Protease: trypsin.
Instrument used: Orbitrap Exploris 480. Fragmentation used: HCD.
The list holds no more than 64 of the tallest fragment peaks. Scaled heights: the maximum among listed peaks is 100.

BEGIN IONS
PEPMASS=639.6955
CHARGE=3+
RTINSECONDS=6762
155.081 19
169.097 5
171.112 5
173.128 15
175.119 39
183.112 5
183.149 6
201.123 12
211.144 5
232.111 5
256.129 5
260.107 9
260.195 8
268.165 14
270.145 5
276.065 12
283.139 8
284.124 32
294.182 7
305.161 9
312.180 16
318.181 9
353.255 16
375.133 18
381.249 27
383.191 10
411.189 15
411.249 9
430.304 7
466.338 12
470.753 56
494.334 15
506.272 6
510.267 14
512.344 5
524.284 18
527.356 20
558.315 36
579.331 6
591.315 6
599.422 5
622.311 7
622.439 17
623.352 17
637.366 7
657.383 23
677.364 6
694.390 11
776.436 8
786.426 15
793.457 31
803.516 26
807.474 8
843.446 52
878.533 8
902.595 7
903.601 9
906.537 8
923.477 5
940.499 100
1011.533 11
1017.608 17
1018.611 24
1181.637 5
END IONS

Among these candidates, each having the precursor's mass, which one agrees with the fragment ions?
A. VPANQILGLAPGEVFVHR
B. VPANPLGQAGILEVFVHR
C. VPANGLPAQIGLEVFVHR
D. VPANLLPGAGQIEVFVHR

A
The number of matched b and y ions is 17 for A, 7 for B, 7 for C and 7 for D.

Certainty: 0.99
Ions assigned:
155.081	int(PG)
169.097	int(PA)
171.112	int(LG)
175.119	y1
268.165	b3
283.139	int(PAN)
284.124	int(PGE)
312.180	y2
383.191	int(PGEV)
411.249	y3
470.753	y8²⁺
506.272	y9²⁺
510.267	b5
524.284	int(PANQI)
558.315	y4
623.352	b6
637.366	int(PANQIL)
657.383	y5
776.436	b8-NH3
786.426	y6
793.457	b8
843.446	y7
906.537	b9
923.477	y8-NH3
940.499	y8
1011.533	y9
1181.637	y11
Likely co-fragmented peptide: VC[Carbamidomethyl]DVGFIVIVR [z=2] - b2 260.107, b3 375.133, y5 599.422, y7 803.516, y9 1017.608